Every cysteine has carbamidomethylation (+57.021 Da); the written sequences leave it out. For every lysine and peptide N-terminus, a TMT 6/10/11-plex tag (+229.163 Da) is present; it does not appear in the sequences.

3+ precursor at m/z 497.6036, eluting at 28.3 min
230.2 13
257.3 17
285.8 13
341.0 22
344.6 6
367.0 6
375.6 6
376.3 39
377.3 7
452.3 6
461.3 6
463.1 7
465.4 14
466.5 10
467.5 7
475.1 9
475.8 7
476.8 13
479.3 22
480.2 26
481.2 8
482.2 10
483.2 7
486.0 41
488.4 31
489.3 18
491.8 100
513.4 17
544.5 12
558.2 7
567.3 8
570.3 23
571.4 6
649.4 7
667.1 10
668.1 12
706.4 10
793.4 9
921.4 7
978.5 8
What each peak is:
* 376.3 = y1
* 513.4 = y2
* 257.3 = y2²⁺
* 570.3 = y3
* 285.8 = y3²⁺
* 465.4 = y7²⁺
* 461.3 = b3
* 649.4 = b5
* 706.4 = b6
* 793.4 = b7
* 921.4 = b8
* 978.5 = b9
* 558.2 = b10²⁺
* 452.3 = b8-H2O²⁺
* 491.8 = p-H2O³⁺
* 377.3 = y1 iso1
* 571.4 = y3 iso1
What it could be:
1. GSSTSGSQGHK | 99%
Modifications: only the fixed ones
Elemental formula: C55[13C]8H105N17[15N]2O22
Monoisotopic mass: 1489.7891 Da
Precursor mass error: -0.1 ppm
Intensity explained: 49%
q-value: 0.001
Organism: Homo sapiens
Measured neutral mass: 1489.789 Da
Residues the ladder does not order: G1-S3

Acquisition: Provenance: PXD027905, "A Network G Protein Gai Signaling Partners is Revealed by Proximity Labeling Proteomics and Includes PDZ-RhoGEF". The sample material stems from Homo sapiens. The study used BioID2 proximity labeling in intact cells to find proteins that selectively interact with the GTP-bound (active) form of Gαi1. Biotinylated proteins from cells expressing BioID2-tagged Gαi1 constructs, including a constitutively active mutant, were compared by TMT 10-plex quantitative proteomics. All conditions are multiplexed in one pooled, fractionated sample. The sample was digested using trypsin. Run on Orbitrap Fusion, fragmented with CID. Fragment masses are of low resolution, good to about 0.5 m/z.